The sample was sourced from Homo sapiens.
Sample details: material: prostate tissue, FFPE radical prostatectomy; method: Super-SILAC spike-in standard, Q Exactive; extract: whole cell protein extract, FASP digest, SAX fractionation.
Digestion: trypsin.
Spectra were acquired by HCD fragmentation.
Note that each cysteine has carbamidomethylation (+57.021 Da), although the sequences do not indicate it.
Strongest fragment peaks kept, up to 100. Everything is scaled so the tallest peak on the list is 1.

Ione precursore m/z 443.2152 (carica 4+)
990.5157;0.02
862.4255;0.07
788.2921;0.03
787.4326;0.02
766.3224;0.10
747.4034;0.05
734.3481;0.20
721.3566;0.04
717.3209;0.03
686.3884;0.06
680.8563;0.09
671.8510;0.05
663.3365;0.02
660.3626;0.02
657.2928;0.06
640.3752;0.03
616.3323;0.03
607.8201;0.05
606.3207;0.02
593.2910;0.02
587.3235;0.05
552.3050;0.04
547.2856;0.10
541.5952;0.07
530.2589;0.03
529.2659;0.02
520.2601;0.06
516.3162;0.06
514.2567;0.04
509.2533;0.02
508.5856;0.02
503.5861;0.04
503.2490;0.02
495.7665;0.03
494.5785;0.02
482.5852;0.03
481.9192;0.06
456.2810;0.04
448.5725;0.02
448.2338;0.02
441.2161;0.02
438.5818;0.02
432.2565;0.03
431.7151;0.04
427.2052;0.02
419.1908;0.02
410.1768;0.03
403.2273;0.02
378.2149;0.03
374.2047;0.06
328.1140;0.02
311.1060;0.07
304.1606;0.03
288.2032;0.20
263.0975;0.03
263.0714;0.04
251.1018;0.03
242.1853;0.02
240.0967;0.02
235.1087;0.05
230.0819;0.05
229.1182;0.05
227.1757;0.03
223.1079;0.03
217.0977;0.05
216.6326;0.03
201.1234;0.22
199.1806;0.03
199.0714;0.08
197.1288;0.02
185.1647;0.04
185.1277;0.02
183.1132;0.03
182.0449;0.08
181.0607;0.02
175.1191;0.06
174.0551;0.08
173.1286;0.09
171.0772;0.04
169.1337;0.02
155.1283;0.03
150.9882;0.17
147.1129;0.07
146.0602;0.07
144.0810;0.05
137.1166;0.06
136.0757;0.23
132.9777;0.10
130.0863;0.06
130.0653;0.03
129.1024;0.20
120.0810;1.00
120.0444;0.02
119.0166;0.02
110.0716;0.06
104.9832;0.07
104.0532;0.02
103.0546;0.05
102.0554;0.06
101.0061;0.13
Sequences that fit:
  FDM[Oxidation]EQLKDSIDREK (confidence 0.99)
Modified residues: oxidation on M3; Calculated monoisotopic mass: 1768.8302 Da; Precursor error: +0.9 ppm; Backbone bonds with an ion: 12 of 13; Protein: Platelet-activating factor acetylhydrolase (PLA2G7, Q13093); Location: 253-266; Order not fixed by the main ion series: R12-E13
Annotation: {"y1": 147.1129, "y3": 432.2565, "y3++": 216.6326, "y4": 547.2856, "y5": 660.3626, "y6": 747.4034, "y6++": 374.2047, "y7": 862.4255, "y7++": 431.7151, "y8": 990.5157, "y8++": 495.7665, "y9++": 552.3050, "y10++": 616.3323, "y11++": 680.8563, "y12+++": 503.2490, "y13+++": 541.5952, "b2": 263.0975, "y1-H2O": 129.1024, "y1-NH3": 130.0863, "y4-H2O": 529.2659, "y4-NH3": 530.2589, "y10-NH3++": 607.8201, "y11-H2O++": 671.8510, "a2": 235.1087, "E immonium": 102.0554, "M immonium": 104.0532, "F immonium": 120.0810, "y12+++ isotope": 503.5861}